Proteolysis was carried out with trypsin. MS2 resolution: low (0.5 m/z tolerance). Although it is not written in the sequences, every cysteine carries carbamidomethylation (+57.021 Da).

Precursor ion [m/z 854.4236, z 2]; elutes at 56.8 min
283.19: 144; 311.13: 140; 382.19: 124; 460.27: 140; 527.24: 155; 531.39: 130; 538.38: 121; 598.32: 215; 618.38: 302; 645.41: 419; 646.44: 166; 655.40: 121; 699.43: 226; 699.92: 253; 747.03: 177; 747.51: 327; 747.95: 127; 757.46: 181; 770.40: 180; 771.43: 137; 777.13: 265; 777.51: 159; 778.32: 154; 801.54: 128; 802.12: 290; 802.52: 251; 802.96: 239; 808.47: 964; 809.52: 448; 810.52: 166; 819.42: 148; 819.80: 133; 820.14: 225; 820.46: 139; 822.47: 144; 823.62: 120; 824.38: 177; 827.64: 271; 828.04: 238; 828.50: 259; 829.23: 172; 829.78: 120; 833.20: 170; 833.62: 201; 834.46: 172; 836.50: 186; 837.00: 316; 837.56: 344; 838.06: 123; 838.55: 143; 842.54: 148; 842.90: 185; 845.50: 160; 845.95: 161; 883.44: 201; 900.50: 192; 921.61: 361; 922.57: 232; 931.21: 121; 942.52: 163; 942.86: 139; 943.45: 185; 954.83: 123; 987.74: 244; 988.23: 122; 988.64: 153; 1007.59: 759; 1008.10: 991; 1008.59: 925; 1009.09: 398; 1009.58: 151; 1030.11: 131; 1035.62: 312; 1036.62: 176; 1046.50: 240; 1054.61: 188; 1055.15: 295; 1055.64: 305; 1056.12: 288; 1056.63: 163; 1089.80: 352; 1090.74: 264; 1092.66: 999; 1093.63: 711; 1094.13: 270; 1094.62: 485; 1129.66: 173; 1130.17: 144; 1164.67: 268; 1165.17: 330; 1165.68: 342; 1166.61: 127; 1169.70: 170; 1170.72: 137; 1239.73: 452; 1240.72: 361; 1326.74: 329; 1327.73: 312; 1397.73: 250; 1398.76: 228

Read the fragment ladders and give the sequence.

Precursor m/z 854.4236, charge 2+, neutral mass 1706.833 Da.

The y ladder begins at 19.018 (water plus a proton) and is read from the C-terminus:
y? 460.27: +441.25 = unidentified residues
y? 531.39: +71.12 = A
y? 645.41: +114.02 = N
y? 808.47: +163.06 = Y
y? 921.61: +113.14 = L/I
y? 1035.62: +114.01 = N
y? 1092.66: +57.04 = G
y? 1239.73: +147.07 = F
y? 1326.74: +87.01 = S
y? 1397.73: +70.99 = A
MH+ exceeds the last y ion by 310.11, corresponding to perhaps F + Y, or M(+15.99) + Y (order unknown)

The b ions, taken from the N-terminus, build up from a proton (1.007):
b2 311.13: +310.12 = perhaps F + Y, or M(+15.99) + Y (order unknown)
b3 382.19: +71.06 = A
b? 900.50: +518.31 = unidentified residues

Partial sequence: {310.12}ASFGNLYNA{441.25}. Read L as L or I.

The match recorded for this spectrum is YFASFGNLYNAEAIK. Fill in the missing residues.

310.12: YF, 310.132 by calculation
441.25: EAIK, 441.259 by calculation
Calculated mass 1706.830 Da; observed 1706.833 Da.

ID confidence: secure, 99%
Peak identities: y4 at 460.27, y5 at 531.39, y6 at 645.41, y7 at 808.47, y8 at 921.61, y9 at 1035.62, y10 at 1092.66, y11 at 1239.73, y12 at 1326.74, y13 at 1397.73, y13²⁺ at 699.43, b2 at 311.13, b3 at 382.19, b8 at 900.50, b5-H2O at 598.32, b6-H2O at 655.40, b7-NH3 at 770.40, b8-NH3 at 883.44, b9-NH3 at 1046.50, a2 at 283.19, precursor-H2O²⁺ at 845.50, y6 isotope at 646.44, y7 isotope at 809.52, y8 isotope at 922.57, y9 isotope at 1036.62, y10 isotope at 1093.63, y11 isotope at 1240.72, y12 isotope at 1327.73, y13 isotope at 1398.76